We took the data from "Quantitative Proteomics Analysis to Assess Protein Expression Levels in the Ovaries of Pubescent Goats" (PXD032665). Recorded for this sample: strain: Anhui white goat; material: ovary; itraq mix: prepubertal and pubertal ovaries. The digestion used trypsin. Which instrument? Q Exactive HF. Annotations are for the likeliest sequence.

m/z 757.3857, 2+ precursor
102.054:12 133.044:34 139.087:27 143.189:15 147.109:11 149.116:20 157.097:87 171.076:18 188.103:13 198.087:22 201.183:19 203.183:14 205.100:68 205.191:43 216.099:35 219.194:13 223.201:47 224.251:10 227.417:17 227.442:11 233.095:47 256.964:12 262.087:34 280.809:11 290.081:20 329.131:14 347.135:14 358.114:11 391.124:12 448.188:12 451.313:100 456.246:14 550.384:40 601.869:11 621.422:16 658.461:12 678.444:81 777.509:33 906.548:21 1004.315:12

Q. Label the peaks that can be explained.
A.
  451.313 y1
  157.097 internal VG
  678.444 y4
  205.100 a2
  233.095 b2
  550.384 y2
  216.099 internal NT
  133.044 Imm-C(cam)
  777.509 y5
  198.087 internal NT-H2O
  906.548 y6
  290.081 internal C(cam)E
  621.422 y3
  329.131 b3-H2O
  347.135 b3
  188.103 internal NT-CO
  448.188 b4
  391.124 internal TC(cam)E
  102.054 Imm-E

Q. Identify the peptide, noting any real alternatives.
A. TMNTC(cam)EVGAVK(itraq8)
How sure: high